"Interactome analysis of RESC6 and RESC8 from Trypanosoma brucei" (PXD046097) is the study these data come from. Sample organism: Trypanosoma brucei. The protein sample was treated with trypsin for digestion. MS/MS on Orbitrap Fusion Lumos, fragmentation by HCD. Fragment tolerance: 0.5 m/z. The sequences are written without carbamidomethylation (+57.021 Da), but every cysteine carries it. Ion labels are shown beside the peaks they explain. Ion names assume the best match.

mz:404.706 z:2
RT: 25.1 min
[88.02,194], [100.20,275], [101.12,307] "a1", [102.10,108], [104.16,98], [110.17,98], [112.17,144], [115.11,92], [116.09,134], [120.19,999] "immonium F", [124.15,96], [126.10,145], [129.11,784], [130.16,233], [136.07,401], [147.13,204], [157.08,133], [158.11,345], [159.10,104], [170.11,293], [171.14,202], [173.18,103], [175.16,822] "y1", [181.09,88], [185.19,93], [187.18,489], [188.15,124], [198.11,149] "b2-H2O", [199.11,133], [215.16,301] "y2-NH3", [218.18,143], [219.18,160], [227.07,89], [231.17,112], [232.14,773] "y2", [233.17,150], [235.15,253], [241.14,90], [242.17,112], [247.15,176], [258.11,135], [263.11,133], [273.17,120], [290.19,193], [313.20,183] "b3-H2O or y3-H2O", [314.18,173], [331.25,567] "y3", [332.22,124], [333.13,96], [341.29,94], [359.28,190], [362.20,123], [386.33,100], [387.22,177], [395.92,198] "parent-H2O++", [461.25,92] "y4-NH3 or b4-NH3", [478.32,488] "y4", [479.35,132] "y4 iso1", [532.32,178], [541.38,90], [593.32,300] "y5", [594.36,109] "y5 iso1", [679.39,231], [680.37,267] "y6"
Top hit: QSDFVGR - 90%
Mods: none
Theoretical neutral mass: 807.3875 Da
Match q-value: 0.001
Precursor neutral mass: 807.397 Da